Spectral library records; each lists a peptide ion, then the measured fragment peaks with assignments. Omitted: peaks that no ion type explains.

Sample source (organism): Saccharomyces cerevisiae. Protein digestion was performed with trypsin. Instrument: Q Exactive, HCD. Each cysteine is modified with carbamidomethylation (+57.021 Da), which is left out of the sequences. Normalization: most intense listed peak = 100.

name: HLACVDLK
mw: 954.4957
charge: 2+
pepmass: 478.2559
mzs: [129.102, 130.086, 147.112, 223.154, 242.185, 251.149, 260.196, 304.176, 322.186, 375.132, 446.168, 482.216, 696.309, 705.359, 818.443]
intensities: [100, 45, 67, 66, 7, 89, 50, 9, 9, 7, 7, 8, 33, 32, 22]
label: ["y1-H2O", "y1-NH3", "y1", "a2", "y2-H2O", "b2", "y2", "b3-H2O", "b3", "int. CVD", "int. ACVD", "b4", "b6", "y6", "y7"]
Assignment confidence: 0.99

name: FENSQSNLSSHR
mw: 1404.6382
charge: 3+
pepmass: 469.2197
mzs: [120.081, 158.093, 174.088, 175.119, 198.088, 202.082, 216.098, 225.098, 226.082, 228.133, 244.093, 249.123, 277.119, 295.151, 312.130, 312.177, 399.210, 486.241, 556.755, 599.324, 713.370, 783.375, 800.398, 1015.488]
intensities: [100, 3, 4, 27, 2, 9, 9, 2, 3, 2, 3, 47, 19, 4, 6, 9, 24, 61, 3, 20, 15, 4, 21, 4]
label: ["F immonium", "y1-NH3", "int. NS-CO", "y1", "int. SQ-H2O", "int. NS", "int. SQ", "int. SH", "int. EN-H2O", "int. NL", "int. EN", "a2", "b2", "y2-NH3", "int. SSH", "y2", "y3", "y4", "y10-NH3²⁺", "y5", "y6", "y7-NH3", "y7", "y9"]
Assignment confidence: 0.99

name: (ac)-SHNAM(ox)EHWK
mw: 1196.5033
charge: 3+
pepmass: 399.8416
mzs: [129.102, 130.086, 147.112, 159.091, 235.629, 249.098, 267.108, 291.144, 316.165, 333.191, 378.508, 381.151, 452.188, 470.250, 535.225, 599.293]
intensities: [100, 60, 92, 55, 13, 45, 50, 14, 14, 43, 15, 39, 42, 20, 14, 15]
label: ["y1-H2O", "y1-NH3", "y1", "W immonium", "y3²⁺", "b2-H2O", "b2", "y4-H2O²⁺", "y2-NH3", "y2", "precursor-CH4SO³⁺", "b3", "b4", "y3", "b5-CH4SO", "y4"]
Assignment confidence: 0.99